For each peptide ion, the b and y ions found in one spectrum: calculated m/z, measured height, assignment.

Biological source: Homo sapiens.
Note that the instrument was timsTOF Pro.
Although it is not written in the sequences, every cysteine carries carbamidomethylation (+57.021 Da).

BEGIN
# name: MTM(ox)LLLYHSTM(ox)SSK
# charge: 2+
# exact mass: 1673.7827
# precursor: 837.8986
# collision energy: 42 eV
m/z	intensidade	atribuição
234.145	4089	y2
321.177	5522	y3
380.131	5854	b3
468.212	2708	y4
493.215	5137	b4
569.260	10000	y5
606.299	9116	b5
656.292	6465	y6
719.383	3591	b6
793.351	4641	y7
882.446	1215	b7
956.414	3481	y8
1019.505	552	b8
1069.498	3369	y9
1182.582	3481	y10
1295.666	1105	y11
1528.684	2045	b13
1543.750	552	y13
END

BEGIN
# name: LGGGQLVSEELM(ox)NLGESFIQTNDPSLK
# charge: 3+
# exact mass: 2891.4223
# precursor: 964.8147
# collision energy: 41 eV
m/z	intensidade	atribuição
444.282	3174	y4
508.275	3809	y9^2+
526.298	2539	b6
559.309	3254	y5
625.325	10000	y11^2+
625.367	2539	b7
673.352	873	y6
718.357	5796	y13^2+
774.399	3174	y7
841.441	1904	b9
902.458	2539	y8
970.484	873	b10
1015.542	4524	y9
1083.568	3413	b11
1162.610	1746	y10
1240.615	5874	y22^2+
1249.642	4602	y11
1344.646	2142	b13
1435.706	873	y13
END

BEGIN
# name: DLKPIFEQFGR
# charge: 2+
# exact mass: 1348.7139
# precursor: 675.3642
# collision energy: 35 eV
m/z	intensidade	atribuição
229.118	2981	b2
379.209	2715	y3
454.266	3376	b4
507.267	2915	y4
567.350	1390	b5
636.310	729	y5
783.378	4172	y6
896.462	1589	y7
993.515	10000	y8
1121.610	5894	y9
END

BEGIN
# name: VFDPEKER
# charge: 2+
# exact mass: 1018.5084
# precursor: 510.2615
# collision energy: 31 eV
m/z	intensidade	atribuição
304.162	659	y2
362.171	847	b3
432.257	988	y3
561.299	1442	y4
658.352	10000	y5
773.379	1959	y6
920.447	1270	y7
END

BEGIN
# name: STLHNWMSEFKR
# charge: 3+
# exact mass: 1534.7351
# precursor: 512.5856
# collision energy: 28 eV
m/z	intensidade	atribuição
303.214	950	y2
333.682	1718	y5^2+
399.202	1111	y6^2+
439.230	2242	b4
450.282	4868	y3
479.216	1940	b8^2+
492.242	2524	y7^2+
549.263	2566	y8^2+
553.273	1152	b5
579.325	3555	y4
617.793	4646	y9^2+
666.357	10000	y5
674.335	1252	y10^2+
724.859	2424	y11^2+
739.352	3857	b6
797.397	2888	y6
870.393	1212	b7
957.425	424	b8
983.477	990	y7
1086.467	1172	b9
1097.520	424	y8
END

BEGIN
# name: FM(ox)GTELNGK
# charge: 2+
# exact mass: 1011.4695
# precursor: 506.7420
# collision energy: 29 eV
m/z	intensidade	atribuição
295.111	3547	b2
318.177	8604	y3
431.261	4802	y4
560.304	2186	y5
582.223	896	b5
661.352	1757	y6
695.307	2294	b6
718.373	10000	y7
865.408	1899	y8
866.371	860	b8
END

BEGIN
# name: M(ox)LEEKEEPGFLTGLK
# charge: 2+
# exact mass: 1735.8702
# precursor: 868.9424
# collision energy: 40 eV
m/z	intensidade	atribuição
317.218	1605	y3
390.169	7036	b3
418.266	9751	y4
519.212	5801	b4
531.350	5801	y5
647.307	10000	b5
776.349	3333	b6
832.493	9751	y8
905.392	6914	b7
961.535	3333	y9
1059.466	1357	b9
1090.578	1605	y10
1206.535	3086	b10
1218.673	1235	y11
1347.715	2839	y12
END

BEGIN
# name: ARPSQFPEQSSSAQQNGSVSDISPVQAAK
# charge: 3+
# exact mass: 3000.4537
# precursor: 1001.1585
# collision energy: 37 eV
m/z	intensidade	atribuição
218.150	3489	y2
228.146	2744	b2
289.187	3210	y3
412.230	1860	b4
417.246	1024	y4
516.314	3860	y5
521.259	3257	b9^2+
540.289	2047	b5
564.775	4187	b10^2+
613.367	4976	y6
651.807	3674	b12^2+
687.326	3162	b13^2+
687.357	4697	b6
700.399	2233	y7
750.886	2325	y15^2+
751.355	2559	b14^2+
813.483	1442	y8
815.384	3582	b15^2+
872.406	3210	b16^2+
893.950	2279	y18^2+
900.917	2000	b17^2+
928.510	2233	y9
944.433	1116	b18^2+
980.982	4280	y20^2+
993.967	10000	b19^2+
1015.542	2837	y10
1037.483	2512	b20^2+
1041.511	1024	b9
1094.996	1814	b21^2+
1114.610	2233	y11
1128.543	512	b10
1151.538	2372	b22^2+
1158.059	2279	y23^2+
1195.054	3396	b23^2+
1201.642	465	y12
1258.664	2418	y13
1293.115	3022	b25^2+
1295.623	2047	y25^2+
1372.707	1534	y14
1387.665	3535	y27^2+
1428.181	2512	b28^2+
1500.765	2094	y15
1501.703	1814	b14
END

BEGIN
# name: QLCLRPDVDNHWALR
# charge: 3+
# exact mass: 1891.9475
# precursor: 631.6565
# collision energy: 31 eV
m/z	intensidade	atribuição
288.203	2269	y2
341.693	3823	y5^2+
359.240	4075	y3
398.714	3909	y6^2+
456.228	2688	y7^2+
505.762	3025	y8^2+
545.319	10000	y4
606.296	2646	b10^2+
611.802	3909	y10^2+
671.366	1597	b5
674.825	3152	b11^2+
682.378	2101	y5
689.852	3992	y11^2+
746.394	2311	y12^2+
767.865	1638	b12^2+
796.421	1008	y6
803.383	2269	b13^2+
826.410	6431	y13^2+
859.925	1765	b14^2+
882.952	5884	y14^2+
883.445	4370	b7
911.448	1765	y7
982.514	2059	b8
1010.517	2017	y8
1097.541	2942	b9
1211.584	966	b10
1222.596	2688	y10
END

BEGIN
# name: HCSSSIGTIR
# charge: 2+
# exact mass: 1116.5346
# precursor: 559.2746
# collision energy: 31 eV
m/z	intensidade	atribuição
288.203	1550	y2
298.097	4021	b2
385.129	886	b3
389.251	2472	y3
446.272	2177	y4
559.193	3357	b5
559.356	3506	y5
646.388	3174	y6
672.277	1956	b6
729.298	2177	b7
733.420	4207	y7
820.452	10000	y8
830.346	1403	b8
943.430	1956	b9
980.483	4170	y9
END

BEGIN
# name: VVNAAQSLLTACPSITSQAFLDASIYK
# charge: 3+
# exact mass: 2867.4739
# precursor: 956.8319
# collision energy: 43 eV
m/z	intensidade	atribuição
384.224	4573	b4
455.261	5347	b5
510.292	4341	y4
583.320	2094	b6
820.930	4807	y15^2+
896.520	2404	b9
956.509	10000	y8
997.568	3411	b10
1027.546	3489	y9
1068.605	3257	b11
1155.604	2637	y10
1343.684	1783	y12
1412.720	1550	b14
END

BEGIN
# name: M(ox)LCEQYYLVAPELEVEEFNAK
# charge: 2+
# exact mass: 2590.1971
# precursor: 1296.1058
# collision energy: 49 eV
m/z	intensidade	atribuição
332.193	10000	y3
421.157	9775	b3
479.261	1124	y4
550.200	4944	b4
608.304	1349	y5
678.259	5620	b5
737.346	3035	y6
836.415	5732	y7
841.322	1349	b6
1004.385	5171	b7
1078.542	5283	y9
1117.469	1236	b8
1216.538	4270	b9
1287.575	4607	b10
1304.637	5508	y11
1375.674	6855	y12
1474.742	2810	y13
1587.826	1236	y14
END

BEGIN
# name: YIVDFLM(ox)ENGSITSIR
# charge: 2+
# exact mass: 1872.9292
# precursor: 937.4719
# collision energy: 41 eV
m/z	intensidade	atribuição
277.155	4124	b2
288.203	3459	y2
375.235	5640	y3
376.223	2228	b3
476.283	10000	y4
491.250	5449	b4
589.367	3176	y5
638.318	2465	b5
676.399	3176	y6
733.420	5166	y7
751.403	2322	b6
847.463	1327	y8
898.438	2085	b7
976.506	5405	y9
1027.480	2322	b8
1123.541	3081	y10
1141.523	3223	b9
1236.625	1185	y11
1285.577	2322	b11
1383.694	1848	y12
1498.721	4170	y13
1499.709	474	b13
1597.789	3601	y14
END